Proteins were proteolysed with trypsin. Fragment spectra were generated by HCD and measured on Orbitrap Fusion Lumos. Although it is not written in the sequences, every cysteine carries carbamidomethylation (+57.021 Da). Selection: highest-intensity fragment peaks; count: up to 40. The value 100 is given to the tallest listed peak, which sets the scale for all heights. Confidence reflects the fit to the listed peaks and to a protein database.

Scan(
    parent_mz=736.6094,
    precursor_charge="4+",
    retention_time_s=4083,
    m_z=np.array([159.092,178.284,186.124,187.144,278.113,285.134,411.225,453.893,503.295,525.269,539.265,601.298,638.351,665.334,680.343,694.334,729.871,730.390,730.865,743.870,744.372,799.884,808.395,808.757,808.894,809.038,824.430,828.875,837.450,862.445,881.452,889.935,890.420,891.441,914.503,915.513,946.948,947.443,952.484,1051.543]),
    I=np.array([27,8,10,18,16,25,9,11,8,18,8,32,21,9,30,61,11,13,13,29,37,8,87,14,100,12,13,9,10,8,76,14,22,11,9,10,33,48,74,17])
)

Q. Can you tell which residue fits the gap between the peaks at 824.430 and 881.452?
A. Observed difference: 57.022. Matching residue: glycine (G). Residue mass: 57.021.

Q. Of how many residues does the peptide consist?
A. 25 residues.

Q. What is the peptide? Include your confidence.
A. HFLLGHSHGTNWVEYNVAGWLNYTK (high)

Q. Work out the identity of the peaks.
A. y3 411.23 | y4 525.27 | y5 638.35 | y6 824.43 | y7 881.45 | y8 952.48 | y9 1051.54 | b2 285.13 | b11++ 601.30 | b12++ 694.33 | b13++ 743.87 | b14++ 808.40 | b14+++ 539.27 | b15++ 889.94 | b16++ 946.95 | b14-NH3++ 799.88 | internal-YN 278.11 | W immonium 159.09 | b13++ 13C 744.37 | b14++ 13C 808.89 | b16++ 13C 947.44

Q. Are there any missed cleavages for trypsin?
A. No site was missed.